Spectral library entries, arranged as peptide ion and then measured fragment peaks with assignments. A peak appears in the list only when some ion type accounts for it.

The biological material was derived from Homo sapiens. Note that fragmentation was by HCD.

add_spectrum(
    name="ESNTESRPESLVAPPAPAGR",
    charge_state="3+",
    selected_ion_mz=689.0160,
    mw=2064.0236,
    mass_to_charge=np.array([141.103,169.098,199.072,217.083,266.151,284.665,313.114,333.191,368.709,383.205,400.232,414.163,471.269,543.207,550.237,559.242,568.322,606.780,615.785,648.350,665.376,700.837,736.412,752.918,786.340,804.347,817.437,835.481,867.961,924.985,1030.448,1099.468,1117.483,1212.553,1230.566,1301.637,1311.626,1329.632,1372.679,1382.653,1400.672]),
    intensity=np.array([5,6,3,2,2,11,2,68,3,2,11,3,6,2,4,3,50,7,6,4,100,2,29,6,3,4,6,7,6,6,2,8,5,9,13,3,3,8,5,5,20]),
    assignment=["int(AP-28)","int(AP)","b(2)-18","b(2)","int(APP)","y(6)(2+)","b(3)-18","y(7)(2+)","y(8)(2+)","y(4)-17","y(4)","b(4)-18","y(5)","b(5)-18","b(10)-18(2+)","b(10)(2+)","y(6)","b(11)-18(2+)","b(11)(2+)","y(7)-17","y(7)","b(13)(2+)","y(8)","y(15)(2+)","b(7)-18","b(7)","y(16)(2+)","y(9)","y(17)(2+)","y(18)(2+)","b(9)","b(10)-18","b(10)","b(11)-18","b(11)","a(12)","b(12)-18","b(12)","a(13)","b(13)-18","b(13)"]
)
Assignment confidence: almost certain, 99%

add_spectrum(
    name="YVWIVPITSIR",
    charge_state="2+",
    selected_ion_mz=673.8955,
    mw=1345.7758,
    mass_to_charge=np.array([136.075,159.091,175.118,201.123,211.143,235.144,263.138,272.175,286.153,300.169,343.713,393.247,399.237,449.217,534.306,562.301,669.388,686.417,785.487,898.568,1084.648]),
    intensity=np.array([37,61,11,5,2,40,17,34,6,28,2,2,9,28,4,8,2,100,48,27,32]),
    assignment=["imm. Y","imm. W","y(1)","int(SI)","int(PI)","a(2)","b(2)","int(WI-28)","int(VW)","int(WI)","y(6)(2+)","y(7)(2+)","int(VWI)","b(3)","a(4)","b(4)","y(6)-17","y(6)","y(7)","y(8)","y(9)"]
)
Assignment confidence: almost certain, 99%

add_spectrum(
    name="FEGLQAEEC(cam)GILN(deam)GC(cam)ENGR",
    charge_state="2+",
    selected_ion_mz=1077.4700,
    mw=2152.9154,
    mass_to_charge=np.array([120.081,143.117,171.113,175.118,187.071,232.139,242.149,249.123,277.117,299.171,329.146,334.139,346.181,370.208,419.227,447.222,475.224,575.279,635.255,692.276,775.359,790.281,807.302,902.376,920.386,1033.465,1090.489,1233.490,1250.520,1361.551,1379.565,1490.588,1508.608,1579.647,1690.678,1707.715]),
    intensity=np.array([29,9,9,10,4,15,9,15,34,17,9,63,14,7,24,11,7,8,12,99,7,7,100,4,71,8,29,4,36,8,30,8,31,42,8,10]),
    assignment=["imm. F","int(GL-28)","int(GL)","y(1)","int(EG)","y(2)","int(LQ)","a(2)","b(2)","int(GLQ)","int(QAE)","b(3)","y(3)","int(GLQA)","a(4)","b(4)","y(4)","b(5)","y(5)","y(6)","b(7)","y(7)-17","y(7)","y(8)-18","y(8)","y(9)","y(10)","y(11)-17","y(11)","y(12)-18","y(12)","y(13)-18","y(13)","y(14)","y(15)-17","y(15)"]
)
Assignment confidence: almost certain, 99%

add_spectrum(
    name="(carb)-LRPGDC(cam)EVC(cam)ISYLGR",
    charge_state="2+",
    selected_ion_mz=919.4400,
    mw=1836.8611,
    mass_to_charge=np.array([129.103,136.076,157.096,157.108,158.092,171.112,175.119,215.113,232.139,251.103,270.108,285.201,313.198,328.196,345.224,508.288,559.182,565.274,582.300,595.315,708.404,763.341,763.838,832.885,868.436,871.369,910.925,967.498,970.438,1096.553,1113.433,1130.478,1256.581,1525.676,1664.760]),
    intensity=np.array([28,27,10,6,10,4,30,5,6,3,10,12,53,11,5,5,5,13,62,18,6,18,19,15,11,5,100,18,11,5,3,5,58,43,5]),
    assignment=["a(1)","imm. Y","b(1)","y(1)-18","y(1)-17","int(LG)","y(1)","y(2)-17","y(2)","int(SY)","int(PGD)","a(2)","b(2)","y(3)-17","y(3)","y(4)","int(PGDC(cam)E)","b(5)-17","b(5)","y(5)","y(6)","y(13)(2+)","y(13)(2+) 13C","y(14)-17(2+)","y(7)","b(7)","precursor-17(2+)","y(8)","b(8)","y(9)","b(9)-17","b(9)","y(10)","y(13)","y(14)-17"]
)
Assignment confidence: almost certain, 99%